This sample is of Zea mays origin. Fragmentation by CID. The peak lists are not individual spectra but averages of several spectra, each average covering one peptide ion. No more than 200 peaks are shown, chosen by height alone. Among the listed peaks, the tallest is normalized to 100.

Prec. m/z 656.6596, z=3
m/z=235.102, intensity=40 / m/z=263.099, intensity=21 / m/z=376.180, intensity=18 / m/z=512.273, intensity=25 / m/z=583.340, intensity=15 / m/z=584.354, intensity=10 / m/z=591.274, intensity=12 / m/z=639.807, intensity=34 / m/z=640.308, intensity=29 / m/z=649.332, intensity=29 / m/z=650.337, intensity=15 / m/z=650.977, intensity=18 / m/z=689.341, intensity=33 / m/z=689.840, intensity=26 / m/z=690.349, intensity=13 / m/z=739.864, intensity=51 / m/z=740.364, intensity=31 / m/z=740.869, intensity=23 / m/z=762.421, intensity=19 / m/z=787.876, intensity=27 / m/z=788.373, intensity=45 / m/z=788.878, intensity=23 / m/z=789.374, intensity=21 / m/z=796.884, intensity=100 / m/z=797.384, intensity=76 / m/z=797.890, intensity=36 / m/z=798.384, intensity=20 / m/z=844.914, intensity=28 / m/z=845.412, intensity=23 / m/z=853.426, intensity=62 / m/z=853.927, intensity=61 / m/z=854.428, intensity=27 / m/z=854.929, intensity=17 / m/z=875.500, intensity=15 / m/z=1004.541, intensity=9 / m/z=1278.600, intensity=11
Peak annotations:
235.10	a2
263.10	b2
376.18	b3
512.27	y4
591.27	b5
639.81	y10(2+)
640.31	y10(2+) M+1
649.33	y5
650.34	y5 M+1
650.98	parent-NH3(3+)
689.34	y11(2+)
689.84	y11(2+) M+1
690.35	y11(2+) M+2
739.86	y12(2+)
740.36	y12(2+) M+1
740.87	y12(2+) M+2
762.42	y6
787.88	y13-H2O(2+)
788.37	y13-NH3(2+)
788.88	y13-NH3(2+) M+1
789.37	y13-NH3(2+) M+2
796.88	y13(2+)
797.38	y13(2+) M+1
797.89	y13(2+) M+2
798.38	y13(2+) M+3
844.91	b14-H2O(2+)
845.41	b14-H2O(2+) M+1
853.43	y14(2+)
853.93	y14(2+) M+1
854.43	y14(2+) M+2
854.93	y14(2+) M+3
875.50	y7
1004.54	y8
1278.60	y10
Possible sequences:
1. DFLNTVC(+57.02)NEIIHLHDK, probability 99%
PTMs: carbamidomethylation on C7 | Formula: C86H134N24O27S | Matched intensity: 98% | Backbone bonds with an ion: 10 of 15